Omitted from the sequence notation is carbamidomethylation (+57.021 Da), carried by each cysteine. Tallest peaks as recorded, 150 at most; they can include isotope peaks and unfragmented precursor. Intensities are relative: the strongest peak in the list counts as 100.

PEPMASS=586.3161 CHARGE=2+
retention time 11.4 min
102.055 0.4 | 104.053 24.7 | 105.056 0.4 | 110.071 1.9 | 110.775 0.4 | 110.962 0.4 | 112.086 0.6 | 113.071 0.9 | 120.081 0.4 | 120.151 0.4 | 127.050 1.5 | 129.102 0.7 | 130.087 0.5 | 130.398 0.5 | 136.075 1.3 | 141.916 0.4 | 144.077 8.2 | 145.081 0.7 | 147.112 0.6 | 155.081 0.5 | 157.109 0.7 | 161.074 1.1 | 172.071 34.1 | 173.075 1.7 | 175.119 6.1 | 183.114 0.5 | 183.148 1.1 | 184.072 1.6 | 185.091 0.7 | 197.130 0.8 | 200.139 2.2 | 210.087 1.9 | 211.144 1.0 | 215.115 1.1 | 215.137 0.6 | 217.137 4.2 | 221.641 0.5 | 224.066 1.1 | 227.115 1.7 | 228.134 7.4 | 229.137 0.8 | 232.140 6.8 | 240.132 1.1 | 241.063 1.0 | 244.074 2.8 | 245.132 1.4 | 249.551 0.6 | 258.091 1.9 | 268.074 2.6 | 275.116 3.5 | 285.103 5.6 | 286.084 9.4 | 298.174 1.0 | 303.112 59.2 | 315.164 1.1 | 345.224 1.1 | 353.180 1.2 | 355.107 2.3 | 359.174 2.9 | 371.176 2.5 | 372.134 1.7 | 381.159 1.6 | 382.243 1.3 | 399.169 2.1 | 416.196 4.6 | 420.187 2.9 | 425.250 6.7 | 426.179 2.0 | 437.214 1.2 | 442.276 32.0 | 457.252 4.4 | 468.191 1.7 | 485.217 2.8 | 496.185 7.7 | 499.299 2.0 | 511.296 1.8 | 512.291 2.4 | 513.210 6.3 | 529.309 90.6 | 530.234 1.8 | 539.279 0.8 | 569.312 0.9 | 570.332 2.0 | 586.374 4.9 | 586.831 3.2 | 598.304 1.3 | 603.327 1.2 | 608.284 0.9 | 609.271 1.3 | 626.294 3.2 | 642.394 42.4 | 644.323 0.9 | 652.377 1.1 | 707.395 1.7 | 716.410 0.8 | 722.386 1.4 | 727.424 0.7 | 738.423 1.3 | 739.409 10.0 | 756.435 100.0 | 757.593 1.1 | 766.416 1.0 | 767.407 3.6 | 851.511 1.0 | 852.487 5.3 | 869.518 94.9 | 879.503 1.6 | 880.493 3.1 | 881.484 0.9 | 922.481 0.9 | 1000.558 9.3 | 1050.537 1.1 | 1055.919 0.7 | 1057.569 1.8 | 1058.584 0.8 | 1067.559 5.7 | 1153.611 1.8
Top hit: NGMLNISPIGR
Confidence in the match: confident
Modified residues: none
Calculated monoisotopic mass: 1170.6179 Da
Precursor error: -0.2 ppm
Share of listed intensity explained: 84%
Bond coverage: 9 of 10
Order not shown by the fragments: N1-G2
Peak identities: 104.053 imm. M, 105.056 imm. M isotope, 112.086 imm. R-NH3, 144.077 a2, 145.081 a2 isotope, 157.109 y1-H2O, 172.071 b2, 173.075 b2 isotope, 175.119 y1, 183.148 internal-PI-CO, 185.091 internal-SP, 200.139 internal-LN-CO, 211.144 internal-PI, 215.115 y2-NH3, 217.137 internal-ML-CO, 228.134 internal-LN, 229.137 internal-LN isotope, 232.140 y2, 245.132 internal-ML, 275.116 a3, 285.103 b3-H2O, 286.084 b3-NH3, 298.174 internal-ISP, 303.112 b3, 315.164 internal-NIS, 345.224 y3, 359.174 internal-MLN, 399.169 b4-NH3, 416.196 b4, 425.250 y4-NH3, 442.276 y4, 511.296 y5-H2O, 513.210 b5-NH3, 529.309 y5, 530.234 b5, 626.294 b6-NH3, 642.394 y6, 738.423 y7-H2O, 739.409 y7-NH3, 756.435 y7, 851.511 y8-H2O, 852.487 y8-NH3, 869.518 y8, 922.481 b9-H2O, 1000.558 y9

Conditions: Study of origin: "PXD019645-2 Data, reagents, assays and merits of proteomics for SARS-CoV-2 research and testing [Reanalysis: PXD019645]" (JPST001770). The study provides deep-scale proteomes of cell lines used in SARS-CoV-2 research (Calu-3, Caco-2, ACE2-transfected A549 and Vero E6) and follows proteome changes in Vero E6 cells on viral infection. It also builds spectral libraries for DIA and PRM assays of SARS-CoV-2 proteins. Digestion of the proteins employed trypsin. For these measurements the instrument was Orbitrap Fusion Lumos.